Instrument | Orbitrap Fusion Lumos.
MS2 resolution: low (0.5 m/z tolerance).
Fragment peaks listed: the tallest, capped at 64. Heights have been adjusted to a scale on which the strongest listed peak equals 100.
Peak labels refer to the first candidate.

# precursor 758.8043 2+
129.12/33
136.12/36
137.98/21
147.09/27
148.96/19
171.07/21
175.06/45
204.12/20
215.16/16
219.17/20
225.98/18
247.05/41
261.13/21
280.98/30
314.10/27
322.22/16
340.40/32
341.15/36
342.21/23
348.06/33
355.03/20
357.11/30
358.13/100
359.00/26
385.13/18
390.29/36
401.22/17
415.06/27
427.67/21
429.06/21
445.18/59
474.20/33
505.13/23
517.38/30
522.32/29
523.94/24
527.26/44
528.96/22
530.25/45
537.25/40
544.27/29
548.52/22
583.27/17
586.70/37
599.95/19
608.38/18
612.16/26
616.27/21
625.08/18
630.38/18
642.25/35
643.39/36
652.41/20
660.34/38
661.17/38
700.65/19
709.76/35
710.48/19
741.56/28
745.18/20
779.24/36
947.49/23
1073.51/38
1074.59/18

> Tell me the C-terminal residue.
R (arginine).

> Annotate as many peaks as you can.
* 175.06 = y1 +R
* 527.26 = y4 +TNH
* 642.25 = y5 +D
* 779.24 = y6 +H
* 390.29 = y6^2
* 947.49 = y8 +PA
* 474.20 = y8^2
* 247.05 = b2 +DM
* 1073.51 = y10-H3PO4
* 652.41 = y12-H3PO4^2
* 385.13 = b4-H2O
* 219.17 = a2
* 586.70 = y11-H3PO4^2 or y10^2
* 709.76 = precursor-H3PO4^2
* 1074.59 = y10-H3PO4 13C

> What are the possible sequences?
{"DMVGS[Phospho]PAHDTNHR": 0.99}

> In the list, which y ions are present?
y1, y4, y5, y6 and y8.